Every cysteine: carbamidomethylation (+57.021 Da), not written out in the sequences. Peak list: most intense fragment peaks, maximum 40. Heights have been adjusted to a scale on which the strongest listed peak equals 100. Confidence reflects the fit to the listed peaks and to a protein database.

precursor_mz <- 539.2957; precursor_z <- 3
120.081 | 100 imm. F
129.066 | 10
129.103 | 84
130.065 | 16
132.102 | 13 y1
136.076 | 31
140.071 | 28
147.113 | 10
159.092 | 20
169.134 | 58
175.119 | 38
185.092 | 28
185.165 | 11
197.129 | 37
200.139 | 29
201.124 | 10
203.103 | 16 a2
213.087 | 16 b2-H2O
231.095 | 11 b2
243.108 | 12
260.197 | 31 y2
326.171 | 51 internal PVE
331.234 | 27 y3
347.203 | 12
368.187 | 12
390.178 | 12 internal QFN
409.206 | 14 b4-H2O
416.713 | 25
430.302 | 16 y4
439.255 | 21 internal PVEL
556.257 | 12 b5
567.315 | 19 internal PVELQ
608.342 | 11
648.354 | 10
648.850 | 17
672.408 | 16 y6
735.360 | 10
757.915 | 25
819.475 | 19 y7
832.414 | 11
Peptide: ETPVELQFNQVAKI
Conf.: near certain, 99%
Calculated monoisotopic mass: 1614.8617 Da; Precursor error: +2.2 ppm; Protein: Transcription termination/antitermination protein NusG (nusG, Q0RRT7); Order not shown by the fragments: E1-T2, P3-E5, L6-Q7, N9-Q10

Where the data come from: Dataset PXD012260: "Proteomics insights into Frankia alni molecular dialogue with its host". Material from Frankia alni ACN14a was analysed. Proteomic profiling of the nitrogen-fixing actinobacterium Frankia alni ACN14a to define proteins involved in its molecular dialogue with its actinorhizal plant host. Recorded for this sample: strain: ACN14a. Cleaved with trypsin. The measurements were made on Q Exactive.